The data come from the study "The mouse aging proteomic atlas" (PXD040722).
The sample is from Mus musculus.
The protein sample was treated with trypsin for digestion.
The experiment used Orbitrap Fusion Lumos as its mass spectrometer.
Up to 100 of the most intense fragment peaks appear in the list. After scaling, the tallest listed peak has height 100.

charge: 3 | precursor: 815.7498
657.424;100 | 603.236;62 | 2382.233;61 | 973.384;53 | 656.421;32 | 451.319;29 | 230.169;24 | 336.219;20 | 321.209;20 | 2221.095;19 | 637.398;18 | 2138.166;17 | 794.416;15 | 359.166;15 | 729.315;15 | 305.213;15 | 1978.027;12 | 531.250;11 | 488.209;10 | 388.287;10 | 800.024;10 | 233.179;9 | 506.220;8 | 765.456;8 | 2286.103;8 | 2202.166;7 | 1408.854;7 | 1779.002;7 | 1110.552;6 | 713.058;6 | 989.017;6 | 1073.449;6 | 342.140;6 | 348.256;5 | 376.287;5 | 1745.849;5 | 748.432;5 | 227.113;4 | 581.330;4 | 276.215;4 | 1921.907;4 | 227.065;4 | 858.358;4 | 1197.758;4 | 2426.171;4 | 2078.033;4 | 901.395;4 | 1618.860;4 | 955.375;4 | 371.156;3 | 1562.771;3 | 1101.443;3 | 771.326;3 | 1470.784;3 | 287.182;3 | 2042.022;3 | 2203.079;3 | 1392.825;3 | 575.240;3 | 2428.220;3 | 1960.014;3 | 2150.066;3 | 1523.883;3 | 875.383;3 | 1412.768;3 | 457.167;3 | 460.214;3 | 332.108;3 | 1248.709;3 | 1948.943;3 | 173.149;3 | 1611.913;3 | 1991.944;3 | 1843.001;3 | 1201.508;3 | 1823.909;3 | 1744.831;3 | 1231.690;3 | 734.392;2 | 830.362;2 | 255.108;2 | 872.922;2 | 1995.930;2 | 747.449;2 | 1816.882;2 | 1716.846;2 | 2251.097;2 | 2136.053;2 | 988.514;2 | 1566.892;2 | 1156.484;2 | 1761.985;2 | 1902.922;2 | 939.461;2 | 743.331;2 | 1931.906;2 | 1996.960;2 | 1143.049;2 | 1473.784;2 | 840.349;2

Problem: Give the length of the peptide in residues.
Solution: Length: 15 residues.

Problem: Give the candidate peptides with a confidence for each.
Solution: [Acetyl]-SDSRDPASDQM[Oxidation]K[TMTpro]QWK[TMTpro] (0.99)

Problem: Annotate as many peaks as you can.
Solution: 227.07 = b2-H2O, 305.21 = intact tag, 332.11 = b3, 359.17 = internal-DSR, 371.16 = internal-DPAS, 451.32 = y1, 460.21 = a4, 488.21 = b4, 575.24 = a5, 603.24 = b5, 637.40 = y2, 734.39 = y13+++, 743.33 = a7, 747.45 = y3-H2O, 748.43 = y3-NH3, 765.46 = y3, 771.33 = b7, 794.42 = precursor-CH4SO+++, 830.36 = a8, 840.35 = b8-H2O, 858.36 = b8, 955.38 = b9-H2O, 973.38 = b9, 1073.45 = a10, 1101.44 = b10, 1197.76 = y4, 1408.85 = y6-CH4SO, 1523.88 = y7-CH4SO, 1744.83 = b13-CH4SO, 1745.85 = b13-CH4SO isotope, 1779.00 = y10-CH4SO, 1843.00 = y10